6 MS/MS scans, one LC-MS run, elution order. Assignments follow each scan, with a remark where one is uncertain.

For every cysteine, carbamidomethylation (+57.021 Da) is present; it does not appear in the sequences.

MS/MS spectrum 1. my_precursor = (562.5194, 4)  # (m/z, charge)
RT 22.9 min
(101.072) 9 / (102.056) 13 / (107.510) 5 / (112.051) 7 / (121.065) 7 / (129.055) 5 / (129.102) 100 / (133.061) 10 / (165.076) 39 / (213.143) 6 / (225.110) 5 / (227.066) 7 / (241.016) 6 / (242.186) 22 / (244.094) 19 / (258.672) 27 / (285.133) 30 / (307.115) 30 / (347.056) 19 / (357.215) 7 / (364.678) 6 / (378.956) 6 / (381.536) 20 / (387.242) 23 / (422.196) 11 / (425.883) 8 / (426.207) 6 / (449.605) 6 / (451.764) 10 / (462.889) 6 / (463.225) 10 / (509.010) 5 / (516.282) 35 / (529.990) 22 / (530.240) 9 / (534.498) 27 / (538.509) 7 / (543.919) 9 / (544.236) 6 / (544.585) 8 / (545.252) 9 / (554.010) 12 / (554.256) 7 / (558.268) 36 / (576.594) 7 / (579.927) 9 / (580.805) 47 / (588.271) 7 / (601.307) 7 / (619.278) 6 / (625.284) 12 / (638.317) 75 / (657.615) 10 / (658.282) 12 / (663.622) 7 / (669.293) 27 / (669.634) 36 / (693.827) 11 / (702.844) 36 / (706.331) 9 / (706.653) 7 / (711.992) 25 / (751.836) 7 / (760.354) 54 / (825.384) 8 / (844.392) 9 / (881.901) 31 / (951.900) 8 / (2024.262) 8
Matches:
* LKDQDQDEDEEEKEKRGR - 99%
Mods: none
Elemental formula: C89H147N29O39
Error: +3.3 ppm
Matched intensity: 49%
Measured neutral mass: 2246.048 Da
Order taken from the database: D5-Q6, K13-E14, K15-R18
Fragment annotation:
638.317	y10²⁺
760.354	y12²⁺
580.805	y9²⁺
558.268	precursor-NH3⁴⁺
702.844	y11²⁺
516.282	y8²⁺
881.901	y14²⁺
258.672	y4²⁺
669.293	y16³⁺
711.992	y17³⁺
387.242	y6²⁺
242.186	b2
244.094	int(DQ)
102.056	immonium E
422.196	b7²⁺
693.827	y11-H2O²⁺
451.764	y7²⁺
101.072	immonium Q
425.883	y10³⁺
825.384	b7-H2O
751.836	y12-NH3²⁺
588.271	y14³⁺
357.215	b3
544.236	b9²⁺
364.678	b6²⁺

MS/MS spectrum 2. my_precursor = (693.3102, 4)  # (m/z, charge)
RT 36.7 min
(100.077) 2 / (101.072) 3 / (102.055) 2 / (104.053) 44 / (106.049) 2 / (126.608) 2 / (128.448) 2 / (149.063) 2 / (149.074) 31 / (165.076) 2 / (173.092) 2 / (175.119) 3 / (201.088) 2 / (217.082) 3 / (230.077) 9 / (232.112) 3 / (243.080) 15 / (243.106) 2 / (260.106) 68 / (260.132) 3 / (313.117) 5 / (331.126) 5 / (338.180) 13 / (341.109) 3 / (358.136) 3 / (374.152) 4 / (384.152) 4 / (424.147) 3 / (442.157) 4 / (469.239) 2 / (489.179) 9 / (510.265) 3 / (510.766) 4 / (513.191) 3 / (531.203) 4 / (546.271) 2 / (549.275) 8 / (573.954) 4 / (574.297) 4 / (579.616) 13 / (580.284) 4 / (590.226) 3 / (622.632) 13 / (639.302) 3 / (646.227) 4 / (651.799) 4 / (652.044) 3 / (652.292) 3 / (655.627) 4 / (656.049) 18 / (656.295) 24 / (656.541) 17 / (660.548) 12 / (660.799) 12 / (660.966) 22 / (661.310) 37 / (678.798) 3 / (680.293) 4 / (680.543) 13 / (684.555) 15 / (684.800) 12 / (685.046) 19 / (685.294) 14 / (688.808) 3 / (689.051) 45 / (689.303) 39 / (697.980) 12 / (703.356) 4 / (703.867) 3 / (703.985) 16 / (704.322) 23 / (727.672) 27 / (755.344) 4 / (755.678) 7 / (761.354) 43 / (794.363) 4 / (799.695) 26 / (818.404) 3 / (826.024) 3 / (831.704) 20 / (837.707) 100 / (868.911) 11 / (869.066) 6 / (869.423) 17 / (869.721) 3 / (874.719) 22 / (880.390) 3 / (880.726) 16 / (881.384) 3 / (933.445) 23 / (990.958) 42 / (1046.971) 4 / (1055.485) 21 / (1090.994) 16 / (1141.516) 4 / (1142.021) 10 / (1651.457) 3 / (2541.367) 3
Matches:
* MQNDTAEN[Deamidated]ETTEKEEKSESRQER - 99%
Mods: deamidation on N8
Elemental formula: C107H176N34O50S
Error: +4.4 ppm
Matched intensity: 64%
Measured neutral mass: 2769.212 Da
Order taken from the database: T11-E12, K16-E18, S19-E22
Fragment annotation:
837.707	y21³⁺
260.106	b2
689.051	precursor-NH3⁴⁺
104.053	immonium M
761.354	y19³⁺
990.958	y16²⁺
689.303	precursor-NH3⁴⁺ iso1
727.672	y18³⁺
799.695	y20³⁺
704.322	y17³⁺ iso1
933.445	y15²⁺
660.966	y16³⁺
1055.485	y17²⁺
1090.994	y18²⁺
703.985	y17³⁺
243.080	b2-NH3
622.632	y15³⁺
338.180	y5²⁺
579.616	y14³⁺
660.799	y22⁴⁺ iso1
660.548	y22⁴⁺
868.911	y14²⁺
1142.021	y19²⁺ iso1
489.179	b4
230.077	int(ND)
313.117	int(NDT-H2O)
331.126	int(NDT)
1141.516	y19²⁺
374.152	b3
703.356	y11²⁺
1046.971	y17-NH3²⁺
175.119	y1
688.808	precursor-H2O⁴⁺
818.404	y13²⁺
510.265	y8²⁺
232.112	a2
880.390	y22³⁺
590.226	b5
101.072	immonium Q
217.082	int(DT)
358.136	int(QND)
639.302	y10²⁺
469.239	y11³⁺
201.088	int(AE)
173.092	int(TA)
102.055	immonium E

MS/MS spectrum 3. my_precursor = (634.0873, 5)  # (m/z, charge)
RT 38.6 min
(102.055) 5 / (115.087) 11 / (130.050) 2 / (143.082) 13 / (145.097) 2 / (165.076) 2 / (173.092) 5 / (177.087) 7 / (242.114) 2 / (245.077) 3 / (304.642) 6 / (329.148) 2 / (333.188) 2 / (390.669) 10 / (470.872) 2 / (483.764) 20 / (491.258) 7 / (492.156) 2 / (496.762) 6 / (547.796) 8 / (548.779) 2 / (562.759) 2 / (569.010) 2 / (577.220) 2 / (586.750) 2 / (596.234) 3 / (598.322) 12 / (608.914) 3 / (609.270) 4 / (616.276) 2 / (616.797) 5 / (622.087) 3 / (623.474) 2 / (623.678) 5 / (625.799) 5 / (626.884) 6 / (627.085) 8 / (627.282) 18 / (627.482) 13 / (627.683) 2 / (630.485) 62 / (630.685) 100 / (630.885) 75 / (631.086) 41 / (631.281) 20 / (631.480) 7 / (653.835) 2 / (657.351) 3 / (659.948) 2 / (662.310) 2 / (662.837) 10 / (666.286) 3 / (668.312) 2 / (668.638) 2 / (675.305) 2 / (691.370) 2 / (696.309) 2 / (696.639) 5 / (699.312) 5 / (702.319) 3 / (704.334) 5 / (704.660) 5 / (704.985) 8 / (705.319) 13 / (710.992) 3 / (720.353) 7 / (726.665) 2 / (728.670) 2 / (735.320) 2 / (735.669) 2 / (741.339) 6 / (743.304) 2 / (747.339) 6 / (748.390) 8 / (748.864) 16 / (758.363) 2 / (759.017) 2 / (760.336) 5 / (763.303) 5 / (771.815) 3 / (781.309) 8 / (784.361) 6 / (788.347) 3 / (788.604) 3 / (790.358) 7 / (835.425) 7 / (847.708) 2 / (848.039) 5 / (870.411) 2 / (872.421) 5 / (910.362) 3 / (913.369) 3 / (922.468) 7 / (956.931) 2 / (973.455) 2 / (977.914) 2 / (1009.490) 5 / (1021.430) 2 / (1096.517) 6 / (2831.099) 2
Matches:
* Q[Deamidated]PREDGNEEDKENQGDETQGQQPPQRR - 75%
* QPREDGN[Deamidated]EEDKENQGDETQGQQPPQRR - 10%
These differ only in where the modification sits.
Measured neutral mass: 3165.400 Da
Fragment annotation for the leading candidate:
630.685	precursor-NH3⁵⁺
630.885	precursor-NH3⁵⁺ iso1
630.485	precursor-H2O⁵⁺
631.086	precursor-NH3⁵⁺ iso2
483.764	y8²⁺
631.281	precursor-NH3⁵⁺ iso3
627.282	b5
748.864	y13²⁺
598.322	y10²⁺
662.837	y11²⁺
390.669	b7-H2O²⁺
781.309	b7-NH3
547.796	y9²⁺
720.353	y12²⁺
790.358	y20³⁺
747.339	y19³⁺
102.055	a1
704.334	y18³⁺
763.303	b13-NH3²⁺
609.270	b5-H2O
666.286	b6-H2O
910.362	b8-NH3
771.815	b13²⁺
245.077	int(ED)
913.369	b16-NH3²⁺
653.835	y11-H2O²⁺
577.220	b10-H2O²⁺

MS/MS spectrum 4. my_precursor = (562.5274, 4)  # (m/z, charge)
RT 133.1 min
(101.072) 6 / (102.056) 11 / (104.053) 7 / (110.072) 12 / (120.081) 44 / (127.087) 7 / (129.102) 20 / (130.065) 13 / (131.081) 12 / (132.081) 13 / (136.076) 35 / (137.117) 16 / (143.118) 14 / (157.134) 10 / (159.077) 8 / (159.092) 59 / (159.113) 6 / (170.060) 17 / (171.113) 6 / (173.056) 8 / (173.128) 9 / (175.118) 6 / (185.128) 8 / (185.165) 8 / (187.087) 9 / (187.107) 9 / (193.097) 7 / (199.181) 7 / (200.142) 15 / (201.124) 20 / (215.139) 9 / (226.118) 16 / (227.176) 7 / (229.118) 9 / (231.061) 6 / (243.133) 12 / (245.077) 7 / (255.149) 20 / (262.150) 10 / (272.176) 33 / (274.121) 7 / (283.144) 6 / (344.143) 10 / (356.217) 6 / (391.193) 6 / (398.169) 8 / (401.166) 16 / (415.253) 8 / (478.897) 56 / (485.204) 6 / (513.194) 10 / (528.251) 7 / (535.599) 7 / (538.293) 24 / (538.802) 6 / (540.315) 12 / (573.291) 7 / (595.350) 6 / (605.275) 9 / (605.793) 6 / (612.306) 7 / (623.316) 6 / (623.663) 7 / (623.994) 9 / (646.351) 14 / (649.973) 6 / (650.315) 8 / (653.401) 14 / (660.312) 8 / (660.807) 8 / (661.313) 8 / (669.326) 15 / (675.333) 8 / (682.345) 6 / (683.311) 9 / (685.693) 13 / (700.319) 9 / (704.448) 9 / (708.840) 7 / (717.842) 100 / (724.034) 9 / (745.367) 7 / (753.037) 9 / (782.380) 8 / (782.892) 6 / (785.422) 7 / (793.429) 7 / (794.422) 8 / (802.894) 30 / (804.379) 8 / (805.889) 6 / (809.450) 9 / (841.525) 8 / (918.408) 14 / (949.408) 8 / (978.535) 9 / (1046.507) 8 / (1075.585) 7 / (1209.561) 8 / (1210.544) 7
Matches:
* WLDDIGLPQYKDQFHESR - 99%
Mods: none
Elemental formula: C102H147N27O31
Error: +2.2 ppm
Matched intensity: 50%
Measured neutral mass: 2246.080 Da
Order taken from the database: W1-L2, D12-F14
Fragment annotation:
717.842	y11²⁺
159.092	immonium W
478.897	y11³⁺
120.081	immonium F
136.076	immonium Y
272.176	a2
802.894	y13²⁺
201.124	int(LD-CO)
226.118	int(PQ)
401.166	int(DDIG)
669.326	y10²⁺
143.118	int(IG-CO)
918.408	y7
110.072	immonium H
102.056	immonium E
344.143	int(LDD)
262.150	y2
700.319	b6
229.118	int(LD)
1209.561	y9
661.313	y10-NH3²⁺ iso1
1046.507	y8
660.807	y10-NH3²⁺
660.312	y10-H2O²⁺
573.291	y14³⁺
708.840	y11-H2O²⁺
528.251	y4
535.599	y13³⁺
175.118	y1
101.072	immonium Q
649.973	y16³⁺
231.061	int(DD)
171.113	int(IG)
391.193	y3

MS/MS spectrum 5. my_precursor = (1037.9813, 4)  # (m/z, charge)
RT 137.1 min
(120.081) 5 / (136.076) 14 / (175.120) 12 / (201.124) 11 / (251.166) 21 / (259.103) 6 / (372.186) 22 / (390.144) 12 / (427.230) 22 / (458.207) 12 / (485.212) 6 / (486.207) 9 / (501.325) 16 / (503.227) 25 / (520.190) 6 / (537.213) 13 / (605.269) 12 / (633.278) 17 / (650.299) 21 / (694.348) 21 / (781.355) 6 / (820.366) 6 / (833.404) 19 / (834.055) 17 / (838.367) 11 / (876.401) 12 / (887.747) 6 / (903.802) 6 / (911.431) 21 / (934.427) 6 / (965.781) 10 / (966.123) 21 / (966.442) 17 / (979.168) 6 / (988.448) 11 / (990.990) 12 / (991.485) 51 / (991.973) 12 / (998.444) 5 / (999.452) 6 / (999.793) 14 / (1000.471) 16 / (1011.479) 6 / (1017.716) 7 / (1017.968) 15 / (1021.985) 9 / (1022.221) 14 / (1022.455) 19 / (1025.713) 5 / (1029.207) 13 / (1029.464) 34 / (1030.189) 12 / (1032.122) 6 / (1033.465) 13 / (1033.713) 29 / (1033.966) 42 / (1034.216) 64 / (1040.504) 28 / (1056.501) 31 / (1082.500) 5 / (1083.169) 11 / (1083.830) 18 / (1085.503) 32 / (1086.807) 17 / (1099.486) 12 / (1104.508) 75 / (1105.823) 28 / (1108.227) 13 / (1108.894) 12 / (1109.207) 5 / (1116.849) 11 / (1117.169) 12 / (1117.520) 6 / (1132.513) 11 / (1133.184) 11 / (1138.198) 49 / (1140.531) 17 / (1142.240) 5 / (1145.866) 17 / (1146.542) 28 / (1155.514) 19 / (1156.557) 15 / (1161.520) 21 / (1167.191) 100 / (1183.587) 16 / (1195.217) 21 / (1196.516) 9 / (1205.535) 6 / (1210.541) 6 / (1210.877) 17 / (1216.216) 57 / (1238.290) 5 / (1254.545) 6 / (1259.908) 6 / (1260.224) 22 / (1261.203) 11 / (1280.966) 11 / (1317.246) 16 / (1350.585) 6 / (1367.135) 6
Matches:
* LSGNMFSTGSGNTYAYGVM[Oxidation]DSGYRPNLSPEEAYDLGRR - 90%
Mods: oxidation on M19
Elemental formula: C177H266N50O62S2
Error: +7.7 ppm
Matched intensity: 51%
Measured neutral mass: 4147.896 Da
Order taken from the database: L1-S2, G3-N4, G11-N12, G17-V18, M19-D20, S21-D34, L35-R37
Fragment annotation:
1167.191	y32³⁺
1104.508	y30³⁺
1034.216	precursor-NH3⁴⁺ iso2
1216.216	y33³⁺
1138.198	y31³⁺
1033.966	precursor-NH3⁴⁺ iso1
1085.503	y29³⁺
1056.501	y28³⁺
1033.713	precursor-NH3⁴⁺
1040.504	y18²⁺
503.227	b5
372.186	b4
251.166	y4²⁺
911.431	y24³⁺
966.123	y25³⁺ iso1
650.299	b6
694.348	y12-H2O²⁺
833.404	y22³⁺
633.278	b6-NH3
501.325	y4
999.793	y26³⁺ iso1
136.076	immonium Y
1033.465	precursor-H2O⁴⁺
390.144	int(SGNM)
175.120	y1
201.124	b2
838.367	b8
965.781	y25³⁺
486.207	b5-NH3
1259.908	y34³⁺
999.452	y26³⁺
1254.545	b13
259.103	int(SGN)
485.212	b5-H2O
887.747	y23³⁺
820.366	b8-H2O
781.355	y20³⁺
120.081	immonium F

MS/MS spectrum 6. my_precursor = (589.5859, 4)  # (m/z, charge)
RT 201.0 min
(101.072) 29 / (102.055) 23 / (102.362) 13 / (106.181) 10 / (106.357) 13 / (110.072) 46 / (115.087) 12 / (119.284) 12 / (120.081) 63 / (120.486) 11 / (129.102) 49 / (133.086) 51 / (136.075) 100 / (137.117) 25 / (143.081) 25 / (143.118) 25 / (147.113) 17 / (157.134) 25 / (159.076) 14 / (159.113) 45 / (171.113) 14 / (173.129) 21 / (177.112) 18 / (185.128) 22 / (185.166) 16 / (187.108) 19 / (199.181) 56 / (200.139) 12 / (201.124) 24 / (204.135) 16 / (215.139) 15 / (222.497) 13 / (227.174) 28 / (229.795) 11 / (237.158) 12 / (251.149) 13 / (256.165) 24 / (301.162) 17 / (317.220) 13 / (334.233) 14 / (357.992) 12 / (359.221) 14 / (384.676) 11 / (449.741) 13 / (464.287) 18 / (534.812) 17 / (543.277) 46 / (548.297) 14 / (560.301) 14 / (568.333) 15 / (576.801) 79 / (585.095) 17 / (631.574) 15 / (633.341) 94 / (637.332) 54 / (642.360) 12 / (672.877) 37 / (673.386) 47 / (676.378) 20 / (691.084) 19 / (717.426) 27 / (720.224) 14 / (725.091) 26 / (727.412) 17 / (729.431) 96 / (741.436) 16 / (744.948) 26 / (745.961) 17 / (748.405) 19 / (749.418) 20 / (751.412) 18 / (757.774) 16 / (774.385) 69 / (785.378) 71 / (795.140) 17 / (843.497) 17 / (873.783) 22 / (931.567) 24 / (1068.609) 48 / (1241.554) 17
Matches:
* DKN[Deamidated]ALQNIILYHLTPGVFIGK - 95%
Mods: deamidation on N3
Elemental formula: C110H175N27O30
Error: +6.2 ppm
Matched intensity: 38%
Measured neutral mass: 2354.314 Da
Order taken from the database: D1-L5, Q6-N7, L10-Y11, L13-T14, P15-V17
Fragment annotation:
136.075	immonium Y
729.431	y13²⁺
785.378	b7
120.081	immonium F
129.102	y1-H2O
1068.609	y10
110.072	immonium H
543.277	b5
159.113	y3²⁺
672.877	y12²⁺
101.072	immonium Q
717.426	y7
931.567	y9
187.108	y2-NH3
464.287	y4
534.812	y10²⁺
147.113	y1
204.135	y2
359.221	y7²⁺
449.741	b8²⁺
317.220	y3
384.676	b7-NH3²⁺

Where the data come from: Origin (species): Homo sapiens. Sample conditions: material: FFPE prostate tissue; extract: whole cell protein extract; method: super-SILAC spike-in, SAX fractionation, Q Exactive. Cleaved with trypsin. Fragmentation method: HCD.